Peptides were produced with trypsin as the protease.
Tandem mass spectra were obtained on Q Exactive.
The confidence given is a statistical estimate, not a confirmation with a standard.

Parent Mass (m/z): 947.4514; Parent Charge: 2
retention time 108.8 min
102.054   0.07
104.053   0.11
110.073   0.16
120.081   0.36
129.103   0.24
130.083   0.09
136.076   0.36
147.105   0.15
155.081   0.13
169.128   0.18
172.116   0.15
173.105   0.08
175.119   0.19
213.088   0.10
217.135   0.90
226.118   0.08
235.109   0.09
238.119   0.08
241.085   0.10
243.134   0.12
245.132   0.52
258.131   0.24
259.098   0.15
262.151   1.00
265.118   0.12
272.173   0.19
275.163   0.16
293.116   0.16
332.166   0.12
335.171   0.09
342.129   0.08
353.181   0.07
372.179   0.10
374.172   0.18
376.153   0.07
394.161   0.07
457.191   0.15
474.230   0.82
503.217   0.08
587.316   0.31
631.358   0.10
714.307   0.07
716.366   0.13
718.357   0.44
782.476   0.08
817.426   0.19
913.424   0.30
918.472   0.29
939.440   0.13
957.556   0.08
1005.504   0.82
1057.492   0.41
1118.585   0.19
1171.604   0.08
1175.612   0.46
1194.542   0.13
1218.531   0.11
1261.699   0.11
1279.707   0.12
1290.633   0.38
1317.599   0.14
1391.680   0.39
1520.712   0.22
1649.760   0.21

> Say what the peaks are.
175.119 y1, 262.151 y2, 474.230 y4, 587.316 y5, 718.357 y6, 817.426 y7, 918.472 y8, 1005.504 y9, 1118.585 y10, 1175.612 y11, 1290.633 y12, 1391.680 y13, 1520.712 y14, 1649.760 y15, 245.132 b2, 374.172 b3, 503.217 b4, 217.135 a2, 213.088 internal-PD, 243.134 internal-IE, 332.166 internal-TVM, 372.179 internal-IEE, 102.054 imm. E, 104.053 imm. M

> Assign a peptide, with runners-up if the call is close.
MIEETDGLSTVMLPDSR, confident
Probably mixed in: YETAFFQEPYLEEHPEDQGNIER/3 at m/z 947.76, with 394.161 b3, 716.366 y6, 1057.492 y9, 1194.542 y10